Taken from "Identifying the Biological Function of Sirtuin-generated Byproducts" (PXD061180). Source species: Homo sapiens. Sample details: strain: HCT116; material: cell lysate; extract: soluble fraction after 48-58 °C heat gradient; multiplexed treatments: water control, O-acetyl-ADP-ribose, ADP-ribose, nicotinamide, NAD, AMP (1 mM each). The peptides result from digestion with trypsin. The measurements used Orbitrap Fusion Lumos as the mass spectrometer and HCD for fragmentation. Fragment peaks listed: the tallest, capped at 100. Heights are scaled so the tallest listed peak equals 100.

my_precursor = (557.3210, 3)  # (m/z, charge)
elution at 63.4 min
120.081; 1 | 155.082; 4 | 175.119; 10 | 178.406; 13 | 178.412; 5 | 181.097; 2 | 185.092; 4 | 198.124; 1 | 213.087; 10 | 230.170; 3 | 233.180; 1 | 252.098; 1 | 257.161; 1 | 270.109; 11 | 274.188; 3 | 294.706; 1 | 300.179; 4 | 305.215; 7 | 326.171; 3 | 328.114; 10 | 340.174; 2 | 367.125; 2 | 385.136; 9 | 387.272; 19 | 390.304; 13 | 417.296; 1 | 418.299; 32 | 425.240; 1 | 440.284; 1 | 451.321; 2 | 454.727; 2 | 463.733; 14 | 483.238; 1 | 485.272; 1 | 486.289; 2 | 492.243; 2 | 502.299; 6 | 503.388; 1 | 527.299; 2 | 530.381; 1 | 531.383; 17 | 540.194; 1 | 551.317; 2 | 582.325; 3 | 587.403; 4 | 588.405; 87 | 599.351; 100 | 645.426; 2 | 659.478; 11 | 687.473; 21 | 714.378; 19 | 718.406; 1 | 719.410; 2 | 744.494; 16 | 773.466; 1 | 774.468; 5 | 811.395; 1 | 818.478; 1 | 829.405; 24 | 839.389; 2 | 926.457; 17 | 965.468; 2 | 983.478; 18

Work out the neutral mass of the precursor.
1668.941 Da, i.e. (m/z − 1.00728) × 3.

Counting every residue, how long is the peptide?
Number of residues: 13.

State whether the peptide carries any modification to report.
Yes, a TMTpro tag on the N-terminus.

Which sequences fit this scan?
[+304.2071]-ILGVGPDDPDLVR (high)

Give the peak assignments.
m/z 599.351: y5
m/z 588.405: b3
m/z 418.299: b1
m/z 829.405: y7
m/z 687.473: b4
m/z 387.272: y3
m/z 714.378: y6
m/z 983.478: y9
m/z 531.383: b2
m/z 926.457: y8
m/z 744.494: b5
m/z 463.733: y8²⁺
m/z 390.304: a1
m/z 659.478: a4
m/z 270.109: internal GPD
m/z 175.119: y1
m/z 213.087: internal PD
m/z 328.114: internal PDD
m/z 385.136: internal GPDD
m/z 305.215: intact tag
m/z 502.299: y4
m/z 300.179: y5²⁺
m/z 155.082: internal GP
m/z 185.092: internal PD-CO
m/z 274.188: y2
m/z 326.171: internal PDL
m/z 582.325: y5-NH3
m/z 492.243: y9²⁺
m/z 551.317: parent-H2O³⁺
m/z 454.727: y8-H2O²⁺
m/z 965.468: y9-H2O
m/z 811.395: y7-H2O
m/z 257.161: y2-NH3
m/z 483.238: y9-H2O²⁺
m/z 540.194: internal PDDPD
m/z 485.272: y4-NH3
m/z 503.388: a2
m/z 425.240: internal PDLV

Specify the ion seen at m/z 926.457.
The peak at m/z 926.457 is y8: the last 8 residues (PDDPDLVR), charge 1+.

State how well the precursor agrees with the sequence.
The calculated m/z equals 557.3197; accordingly, the error equals +2.4 ppm.

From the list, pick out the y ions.
y1, y2, y3, y4, y5, y6, y7, y8 and y9.

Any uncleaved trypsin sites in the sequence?
There are none.